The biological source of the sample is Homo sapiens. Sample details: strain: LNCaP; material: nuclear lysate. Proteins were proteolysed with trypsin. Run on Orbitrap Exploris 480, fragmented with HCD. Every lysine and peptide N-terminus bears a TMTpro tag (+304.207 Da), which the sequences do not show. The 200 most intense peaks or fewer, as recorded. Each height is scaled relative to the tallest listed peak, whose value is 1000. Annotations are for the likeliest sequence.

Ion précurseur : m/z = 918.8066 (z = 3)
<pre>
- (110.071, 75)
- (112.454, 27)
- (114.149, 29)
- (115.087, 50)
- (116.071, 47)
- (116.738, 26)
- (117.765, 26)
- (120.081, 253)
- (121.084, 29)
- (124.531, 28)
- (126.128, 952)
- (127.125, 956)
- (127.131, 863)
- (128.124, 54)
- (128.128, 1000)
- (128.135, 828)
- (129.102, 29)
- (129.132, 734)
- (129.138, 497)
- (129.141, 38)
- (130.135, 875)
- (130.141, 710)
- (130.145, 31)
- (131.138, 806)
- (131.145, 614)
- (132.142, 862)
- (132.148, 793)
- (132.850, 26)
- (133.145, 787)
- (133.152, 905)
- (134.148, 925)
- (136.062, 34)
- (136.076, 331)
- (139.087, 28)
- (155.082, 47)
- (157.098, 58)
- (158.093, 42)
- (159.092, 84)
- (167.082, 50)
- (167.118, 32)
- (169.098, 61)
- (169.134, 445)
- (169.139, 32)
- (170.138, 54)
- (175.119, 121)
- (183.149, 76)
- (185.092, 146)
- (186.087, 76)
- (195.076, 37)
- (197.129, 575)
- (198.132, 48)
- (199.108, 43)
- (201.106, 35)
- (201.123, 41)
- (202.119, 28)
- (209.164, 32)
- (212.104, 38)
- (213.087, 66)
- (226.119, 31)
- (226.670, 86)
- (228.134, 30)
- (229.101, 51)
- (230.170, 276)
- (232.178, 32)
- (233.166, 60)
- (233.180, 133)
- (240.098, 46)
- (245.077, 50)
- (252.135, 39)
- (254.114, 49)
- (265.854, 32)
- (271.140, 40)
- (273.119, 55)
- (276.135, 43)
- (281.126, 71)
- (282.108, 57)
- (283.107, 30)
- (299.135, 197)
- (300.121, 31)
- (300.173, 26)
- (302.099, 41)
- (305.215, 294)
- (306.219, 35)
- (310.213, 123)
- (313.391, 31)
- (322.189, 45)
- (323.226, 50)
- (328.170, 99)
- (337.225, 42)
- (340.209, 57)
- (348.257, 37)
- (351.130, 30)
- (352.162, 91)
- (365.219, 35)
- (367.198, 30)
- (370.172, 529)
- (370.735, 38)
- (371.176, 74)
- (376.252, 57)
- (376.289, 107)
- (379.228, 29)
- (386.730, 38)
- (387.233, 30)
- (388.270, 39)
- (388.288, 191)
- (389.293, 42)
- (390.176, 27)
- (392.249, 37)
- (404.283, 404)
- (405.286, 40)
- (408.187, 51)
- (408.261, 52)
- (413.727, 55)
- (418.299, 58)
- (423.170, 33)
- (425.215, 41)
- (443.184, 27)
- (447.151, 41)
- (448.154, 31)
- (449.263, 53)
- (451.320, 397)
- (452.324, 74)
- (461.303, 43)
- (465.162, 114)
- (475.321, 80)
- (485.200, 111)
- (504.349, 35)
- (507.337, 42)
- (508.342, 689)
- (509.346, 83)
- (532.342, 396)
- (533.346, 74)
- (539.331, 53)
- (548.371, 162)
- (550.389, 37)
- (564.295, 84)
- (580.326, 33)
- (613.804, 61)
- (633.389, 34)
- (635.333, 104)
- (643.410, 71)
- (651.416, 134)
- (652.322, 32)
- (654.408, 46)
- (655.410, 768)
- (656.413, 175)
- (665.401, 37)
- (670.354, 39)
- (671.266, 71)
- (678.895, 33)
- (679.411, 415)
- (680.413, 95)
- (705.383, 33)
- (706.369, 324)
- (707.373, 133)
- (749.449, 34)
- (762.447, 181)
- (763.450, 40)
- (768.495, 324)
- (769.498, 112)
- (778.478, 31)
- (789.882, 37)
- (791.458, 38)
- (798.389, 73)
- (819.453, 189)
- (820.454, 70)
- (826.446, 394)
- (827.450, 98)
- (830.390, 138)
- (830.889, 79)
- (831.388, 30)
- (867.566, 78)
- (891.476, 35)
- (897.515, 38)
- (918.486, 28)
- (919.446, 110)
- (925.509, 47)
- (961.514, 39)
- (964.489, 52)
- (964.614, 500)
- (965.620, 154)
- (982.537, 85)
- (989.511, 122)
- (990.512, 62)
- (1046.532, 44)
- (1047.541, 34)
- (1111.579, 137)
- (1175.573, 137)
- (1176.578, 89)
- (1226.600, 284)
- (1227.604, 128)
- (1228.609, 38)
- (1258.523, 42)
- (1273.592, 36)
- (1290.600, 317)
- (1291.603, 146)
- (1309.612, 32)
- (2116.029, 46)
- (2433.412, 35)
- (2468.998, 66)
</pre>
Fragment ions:
451.32	y(1)
508.34	y(2)
655.41	y(3)
768.50	y(4)
867.57	y(5)
964.61	y(6)
404.28	b(1)
532.34	b(2)
679.41	b(3)
826.45	b(4)
989.51	b(5)
1046.53	b(6)
1175.57	b(7)
1290.60	b(8)
762.45	b(4)-CH4SO
925.51	b(5)-CH4SO
982.54	b(6)-CH4SO
1111.58	b(7)-CH4SO
1226.60	b(8)-CH4SO
376.29	a(1)
504.35	a(2)
651.42	a(3)
961.51	a(5)
157.10	internal-PS-CO
158.09	internal-NA-CO
167.08	internal-PS-H2O
169.13	internal-PV-CO
185.09	internal-PS
186.09	internal-NA
197.13	internal-PV
201.11	internal-MP-CO
213.09	internal-DP
229.10	internal-MP
245.08	internal-ED
273.12	internal-SNA
276.14	internal-QF
281.13	internal-PSN-H2O
282.11	internal-DPS-H2O
299.14	internal-PSN
300.12	internal-DPS
302.10	internal-GED
310.21	internal-PVI
328.17	internal-MPV
370.17	internal-PSNA
423.17	internal-QFM[+15.9949]
465.16	internal-YGED
120.08	F immonium
136.08	Y immonium
305.22	intact tag
126.13	reporter ion
127.13	reporter ion
127.13	reporter ion
128.12	reporter ion
128.13	reporter ion
128.14	reporter ion
129.13	reporter ion
129.14	reporter ion
129.14	reporter ion
130.14	reporter ion
130.14	reporter ion
130.15	reporter ion
131.14	reporter ion
131.15	reporter ion
132.14	reporter ion
132.15	reporter ion
133.15	reporter ion
133.15	reporter ion
134.15	reporter ion
121.08	F immonium+i
170.14	internal-PV-CO+i
198.13	internal-PV+i
306.22	intact tag+i
371.18	internal-PSNA+i
405.29	b(1)+i
452.32	y(1)+i
509.35	y(2)+i
533.35	b(2)+i
656.41	y(3)+i
680.41	b(3)+i
763.45	b(4)-CH4SO+i
769.50	y(4)+i
827.45	b(4)+i
965.62	y(6)+i
990.51	b(5)+i
1047.54	b(6)+i
1176.58	b(7)+i
1227.60	b(8)-CH4SO+i
1228.61	b(8)-CH4SO+2i
1291.60	b(8)+i
Putative peptide: VQFM[+15.9949]YGEDPSNAMPVIFGK
Assignment confidence: 99%
Modifications: oxidation on M4 | Error: -2.7 ppm | Cleavages seen: 14 of 18 | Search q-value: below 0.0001 | Taxon: Homo sapiens | Neutral mass: 2753.398 Da | Order not shown by the fragments: P9-M13